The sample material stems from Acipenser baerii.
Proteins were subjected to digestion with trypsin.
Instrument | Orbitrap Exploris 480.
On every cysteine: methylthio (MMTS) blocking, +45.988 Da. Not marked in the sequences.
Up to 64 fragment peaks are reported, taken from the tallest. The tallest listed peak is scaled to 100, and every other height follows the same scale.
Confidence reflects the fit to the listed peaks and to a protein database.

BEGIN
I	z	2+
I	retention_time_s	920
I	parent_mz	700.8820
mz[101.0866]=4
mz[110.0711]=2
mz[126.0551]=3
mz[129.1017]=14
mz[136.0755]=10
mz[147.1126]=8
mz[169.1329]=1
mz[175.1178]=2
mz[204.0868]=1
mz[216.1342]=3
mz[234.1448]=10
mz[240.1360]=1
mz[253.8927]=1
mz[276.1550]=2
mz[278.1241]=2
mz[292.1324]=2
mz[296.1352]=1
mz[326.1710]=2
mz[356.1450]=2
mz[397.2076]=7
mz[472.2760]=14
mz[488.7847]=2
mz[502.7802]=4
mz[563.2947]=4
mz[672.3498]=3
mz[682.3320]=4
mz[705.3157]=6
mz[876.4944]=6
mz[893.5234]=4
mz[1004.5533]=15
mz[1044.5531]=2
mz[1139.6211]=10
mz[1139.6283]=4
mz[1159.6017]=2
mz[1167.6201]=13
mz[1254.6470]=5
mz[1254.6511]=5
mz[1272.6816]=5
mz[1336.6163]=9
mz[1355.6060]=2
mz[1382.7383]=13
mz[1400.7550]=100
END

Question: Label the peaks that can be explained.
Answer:
  147.11 y1
  234.14 y2
  397.21 y3
  1044.55 y8
  876.49 b7
  1004.55 b8
  502.78 b8++
  1167.62 b9
  1254.65 b10
  129.10 y1-H2O
  216.13 y2-H2O
  1139.62 a9
  1400.76 precursor
  136.08 imm Y

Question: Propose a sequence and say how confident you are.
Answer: KLDRLSYQYSK
Conf.: confident, 99%

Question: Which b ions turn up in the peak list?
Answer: b7, b8, b9 and b10.

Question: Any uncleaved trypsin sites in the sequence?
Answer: The sequence shows 2: after K1 and R4.

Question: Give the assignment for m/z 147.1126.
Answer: Identity of m/z 147.1126: y1 - the last residue (K), charge 1+.